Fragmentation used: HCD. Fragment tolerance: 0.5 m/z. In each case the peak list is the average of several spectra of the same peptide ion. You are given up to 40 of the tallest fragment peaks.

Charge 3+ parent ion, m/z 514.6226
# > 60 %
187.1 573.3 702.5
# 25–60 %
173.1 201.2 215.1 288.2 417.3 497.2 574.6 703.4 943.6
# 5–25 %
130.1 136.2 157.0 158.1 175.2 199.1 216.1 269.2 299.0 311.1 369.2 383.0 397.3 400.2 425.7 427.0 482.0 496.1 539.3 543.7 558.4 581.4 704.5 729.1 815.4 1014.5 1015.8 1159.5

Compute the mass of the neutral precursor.
Computed: 1540.846 Da. Method: (m/z − 1.00728) × 3.

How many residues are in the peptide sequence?
A total of 15 residues.

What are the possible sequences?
{"DVLSLAGALEGVELR": "secure"}

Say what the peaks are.
175.2 y1 | 288.2 y2 | 417.3 y3 | 573.3 y5 | 702.5 y6 | 815.4 y7 | 943.6 y9 | 1014.5 y10 | 215.1 b2 | 157.0 y1-H2O | 397.3 b4-H2O | 581.4 b6-H2O | 187.1 a2 | 703.4 y6 M+1

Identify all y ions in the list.
y1, y2, y3, y5, y6, y7, y9 and y10.

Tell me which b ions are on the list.
b2.

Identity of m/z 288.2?
mz=288.2; ion=y2; description=the last 2 residues (LR), charge 1+